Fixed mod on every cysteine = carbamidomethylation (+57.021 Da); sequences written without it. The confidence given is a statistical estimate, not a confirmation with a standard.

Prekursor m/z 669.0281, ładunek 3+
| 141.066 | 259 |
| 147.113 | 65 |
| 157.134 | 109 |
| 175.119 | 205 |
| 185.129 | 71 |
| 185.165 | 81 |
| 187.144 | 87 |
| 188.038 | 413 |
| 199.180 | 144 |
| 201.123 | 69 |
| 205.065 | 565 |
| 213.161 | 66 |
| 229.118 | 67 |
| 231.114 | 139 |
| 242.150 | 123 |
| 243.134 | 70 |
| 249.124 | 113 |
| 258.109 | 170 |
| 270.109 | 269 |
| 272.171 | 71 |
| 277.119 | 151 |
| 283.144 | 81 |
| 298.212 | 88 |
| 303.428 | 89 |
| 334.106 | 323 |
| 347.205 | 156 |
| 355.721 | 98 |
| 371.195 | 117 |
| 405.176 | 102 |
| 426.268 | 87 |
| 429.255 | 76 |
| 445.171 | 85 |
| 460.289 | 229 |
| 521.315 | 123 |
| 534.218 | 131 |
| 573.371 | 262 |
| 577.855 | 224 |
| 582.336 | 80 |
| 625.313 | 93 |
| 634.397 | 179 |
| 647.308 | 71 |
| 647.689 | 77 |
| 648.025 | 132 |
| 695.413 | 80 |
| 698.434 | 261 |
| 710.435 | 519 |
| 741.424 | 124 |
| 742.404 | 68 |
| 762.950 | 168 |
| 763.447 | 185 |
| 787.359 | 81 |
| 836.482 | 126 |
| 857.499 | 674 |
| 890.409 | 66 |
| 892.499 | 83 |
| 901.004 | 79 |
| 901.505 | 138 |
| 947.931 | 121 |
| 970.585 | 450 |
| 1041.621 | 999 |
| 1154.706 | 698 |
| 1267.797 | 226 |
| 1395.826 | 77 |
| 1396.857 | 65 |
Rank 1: GM(ox)EFEGAIIALFHLLATR
Assignment confidence: confident
Could also be: -
Mods: oxidation on M2 | Mass error: +6.1 ppm | Intensity explained: 78% | Bonds covered: 14 of 17 | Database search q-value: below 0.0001 | Protein's organism: Homo sapiens | Precursor neutral mass: 2004.062 Da | Residues the ladder does not order: G1-M2, G6-A7, A16-T17
Ions assigned:
141.066 b(2)-CH4SO
157.134 internal AI-CO
175.119 y(1)
185.129 internal AI
205.065 b(2)
242.150 internal GAI
249.124 internal EF-CO
258.109 internal EGA
270.109 b(3)-CH4SO
277.119 internal EF
298.212 internal AII
334.106 b(3)
347.205 y(3)
355.721 y(6)++
371.195 internal EGAI
405.176 internal FEGA
429.255 y(7)++
460.289 y(4)
521.315 y(9)++
573.371 y(5)
577.855 y(10)++
634.397 y(11)++
647.689 precursor-CH4SO+++
648.025 precursor-CH4SO+++ isotope
698.434 y(13)++
710.435 y(6)
762.950 y(14)++
763.447 y(14)++ isotope
787.359 b(8)-CH4SO
836.482 y(15)++
857.499 y(7)
892.499 y(16)-NH3++
901.004 y(16)++
901.505 y(16)++ isotope
970.585 y(8)
1041.621 y(9)
1154.706 y(10)
1267.797 y(11)
1395.826 y(13)

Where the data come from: The biological material was derived from Homo sapiens. Sample details: material: anti-Flag immunoprecipitate from whole-cell lysate; extract: Flag affinity pull-down, SDS-PAGE gel bands. For digestion, trypsin was used. MS/MS on Q Exactive HF, fragmentation by HCD.